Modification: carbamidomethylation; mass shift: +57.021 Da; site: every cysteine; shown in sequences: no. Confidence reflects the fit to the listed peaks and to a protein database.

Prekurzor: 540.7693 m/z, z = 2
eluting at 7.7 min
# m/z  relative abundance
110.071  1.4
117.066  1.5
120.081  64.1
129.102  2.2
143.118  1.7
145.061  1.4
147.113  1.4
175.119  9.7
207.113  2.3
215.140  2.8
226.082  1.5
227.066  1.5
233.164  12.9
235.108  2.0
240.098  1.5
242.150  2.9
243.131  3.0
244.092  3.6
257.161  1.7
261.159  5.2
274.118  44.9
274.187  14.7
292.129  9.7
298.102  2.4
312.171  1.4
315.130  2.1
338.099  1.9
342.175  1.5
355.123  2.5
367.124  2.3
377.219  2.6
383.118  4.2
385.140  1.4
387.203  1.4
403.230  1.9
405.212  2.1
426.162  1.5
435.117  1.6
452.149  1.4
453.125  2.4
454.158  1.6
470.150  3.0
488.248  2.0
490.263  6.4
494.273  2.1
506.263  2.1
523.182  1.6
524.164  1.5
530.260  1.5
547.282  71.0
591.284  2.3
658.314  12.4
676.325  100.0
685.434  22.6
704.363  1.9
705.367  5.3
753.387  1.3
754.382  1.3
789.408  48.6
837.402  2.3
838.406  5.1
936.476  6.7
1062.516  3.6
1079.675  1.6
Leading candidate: GSFLEGSEVR, probability 99%
Modifications: none; Formula: C46H73N13O17; Matched intensity: 79%; Bond coverage: 8 of 9; Measured neutral mass: 1079.524 Da; Residues whose order the peaks leave open: G1-S2
Marked peaks:
  117.066 a(2)
  120.081 F immonium
  145.061 b(2)
  175.119 y(1)
  207.113 int SF-CO
  233.164 int FL-CO
  235.108 int SF
  257.161 y(2)-NH3
  261.159 int FL
  274.118 b(3)-H2O
  274.187 y(2)
  292.129 b(3)
  377.219 a(4)
  387.203 b(4)-H2O
  403.230 y(3)
  405.212 b(4)
  490.263 y(4)
  530.260 y(5)-NH3
  547.282 y(5)
  658.314 y(6)-H2O
  676.325 y(6)
  789.408 y(7)
  936.476 y(8)

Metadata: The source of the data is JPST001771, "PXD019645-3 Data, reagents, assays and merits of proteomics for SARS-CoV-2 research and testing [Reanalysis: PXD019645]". Recorded for this sample: material: cells. Digestion protease: trypsin. The peptides were measured on Orbitrap Fusion Lumos.